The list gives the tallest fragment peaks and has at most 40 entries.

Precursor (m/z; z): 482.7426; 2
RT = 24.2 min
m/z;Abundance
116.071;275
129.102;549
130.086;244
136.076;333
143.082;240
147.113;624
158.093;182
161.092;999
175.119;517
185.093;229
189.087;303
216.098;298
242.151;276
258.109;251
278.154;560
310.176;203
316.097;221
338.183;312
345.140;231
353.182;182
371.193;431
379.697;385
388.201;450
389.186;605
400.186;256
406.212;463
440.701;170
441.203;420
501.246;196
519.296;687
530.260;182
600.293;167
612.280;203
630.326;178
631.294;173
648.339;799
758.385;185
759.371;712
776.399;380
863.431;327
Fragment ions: 147.113 (y1), 278.154 (y2), 406.212 (y3), 519.296 (y4), 648.339 (y5), 776.399 (y6), 863.431 (y7), 189.087 (b2), 129.102 (y1-H2O), 130.086 (y1-NH3), 388.201 (y3-H2O), 389.186 (y3-NH3), 630.326 (y5-H2O), 758.385 (y6-H2O), 759.371 (y6-NH3), 379.697 (y6-H2O^2+), 161.092 (a2), 216.098 (SQ internal), 242.151 (IQ internal), 258.109 (QE internal), 345.140 (SQE internal), 353.182 (QEI-H2O internal), 371.193 (QEI internal)
Best candidate: TSQEIQMK - more likely than not, 80%; alternatively TSQELQMK - less likely, 15%
I/L variants: identical fragment masses.

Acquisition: Sampled organism(s): Homo sapiens. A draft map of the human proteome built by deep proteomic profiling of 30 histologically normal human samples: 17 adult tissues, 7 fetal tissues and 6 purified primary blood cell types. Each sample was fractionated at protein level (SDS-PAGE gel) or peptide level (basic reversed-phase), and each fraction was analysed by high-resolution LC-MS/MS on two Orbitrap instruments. Recorded for this sample: clinical group: histologically normal; time: adult; material: natural killer cells; extract: SDS-PAGE gel protein fractionation; method: gel fractionation, LTQ Orbitrap Elite; fraction: 10. Protein cleavage by trypsin. How were the ions fragmented? By HCD.